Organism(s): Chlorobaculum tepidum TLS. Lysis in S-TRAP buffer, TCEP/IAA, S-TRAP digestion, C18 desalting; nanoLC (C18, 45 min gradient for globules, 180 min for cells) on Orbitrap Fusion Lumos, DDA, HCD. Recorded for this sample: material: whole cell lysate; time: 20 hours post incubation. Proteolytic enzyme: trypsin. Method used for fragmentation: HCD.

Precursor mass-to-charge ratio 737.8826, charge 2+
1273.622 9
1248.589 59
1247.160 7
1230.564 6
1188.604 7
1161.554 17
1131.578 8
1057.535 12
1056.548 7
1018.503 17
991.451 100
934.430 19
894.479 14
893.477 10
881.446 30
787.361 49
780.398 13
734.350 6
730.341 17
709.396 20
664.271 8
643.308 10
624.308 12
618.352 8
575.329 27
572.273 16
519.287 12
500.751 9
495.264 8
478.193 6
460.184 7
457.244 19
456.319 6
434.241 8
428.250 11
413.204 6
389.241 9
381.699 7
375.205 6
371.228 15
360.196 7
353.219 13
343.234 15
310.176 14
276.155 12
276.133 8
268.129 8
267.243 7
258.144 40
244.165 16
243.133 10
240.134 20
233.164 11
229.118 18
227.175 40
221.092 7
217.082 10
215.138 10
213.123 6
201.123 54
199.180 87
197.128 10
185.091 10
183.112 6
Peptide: ILSGLGFGSADFYK - firm
PTMs: none; Molecular formula: C70H103N15O20; Calculated mass: 1473.7504 Da; Precursor error: +0.2 ppm; Matched intensity: 57%; Bond coverage: 11 of 13
Interpreted peaks: y2 +YK at 310.18, y3 +F at 457.24, y4 +D at 572.27, y5 +A at 643.31, y6 +S at 730.34, y7 +G at 787.36, y8 +F at 934.43, y9 +G at 991.45, y11 +GL at 1161.55, y12 +S at 1248.59, b2 +IL at 227.18, b4 +SG at 371.23, b4-H2O at 353.22, a2 at 199.18, a4 at 343.23, internal-LS-H2O at 183.11, internal-LS at 201.12, internal-LSG-H2O at 240.13, internal-LSG at 258.14, internal-GLGF at 375.21